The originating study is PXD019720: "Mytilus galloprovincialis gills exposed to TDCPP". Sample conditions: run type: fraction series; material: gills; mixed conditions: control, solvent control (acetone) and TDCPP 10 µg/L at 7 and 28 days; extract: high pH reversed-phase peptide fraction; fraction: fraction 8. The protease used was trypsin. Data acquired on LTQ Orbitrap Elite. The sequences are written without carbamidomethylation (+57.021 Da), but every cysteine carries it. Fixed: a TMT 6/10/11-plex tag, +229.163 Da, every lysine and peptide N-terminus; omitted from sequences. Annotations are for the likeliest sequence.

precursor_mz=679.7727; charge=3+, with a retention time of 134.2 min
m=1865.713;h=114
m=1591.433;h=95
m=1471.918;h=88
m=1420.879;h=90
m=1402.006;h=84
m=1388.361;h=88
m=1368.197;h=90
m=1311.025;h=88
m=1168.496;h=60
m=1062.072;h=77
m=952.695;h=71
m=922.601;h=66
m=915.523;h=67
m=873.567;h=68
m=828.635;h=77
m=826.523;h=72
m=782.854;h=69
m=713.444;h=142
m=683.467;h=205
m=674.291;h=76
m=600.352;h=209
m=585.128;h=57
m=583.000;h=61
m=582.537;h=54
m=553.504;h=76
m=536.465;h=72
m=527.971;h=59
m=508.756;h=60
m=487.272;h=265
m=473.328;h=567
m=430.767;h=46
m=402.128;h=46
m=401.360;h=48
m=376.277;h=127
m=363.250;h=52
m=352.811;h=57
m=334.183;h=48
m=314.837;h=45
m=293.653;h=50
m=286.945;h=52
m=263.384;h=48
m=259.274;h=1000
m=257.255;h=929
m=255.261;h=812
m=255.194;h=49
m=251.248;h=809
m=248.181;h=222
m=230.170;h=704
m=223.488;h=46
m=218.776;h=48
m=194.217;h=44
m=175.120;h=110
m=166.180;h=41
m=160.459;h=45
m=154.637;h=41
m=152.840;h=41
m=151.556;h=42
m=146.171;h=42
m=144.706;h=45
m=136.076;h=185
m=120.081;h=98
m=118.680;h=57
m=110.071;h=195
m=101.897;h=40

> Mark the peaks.
376.277 -> y1 +K, 473.328 -> y2 +P, 683.467 -> y4 +PL, 487.272 -> b3 +AAD, 600.352 -> b4 +I, 713.444 -> b5 +I, 826.523 -> b6 +L, 230.170 -> cleaved tag

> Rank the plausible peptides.
* AADIILGNKPLPK | 0.99

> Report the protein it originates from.
Choline dehydrogenase (MGAL_10B004822, A0A8B6FLW8), residues 758 to 770.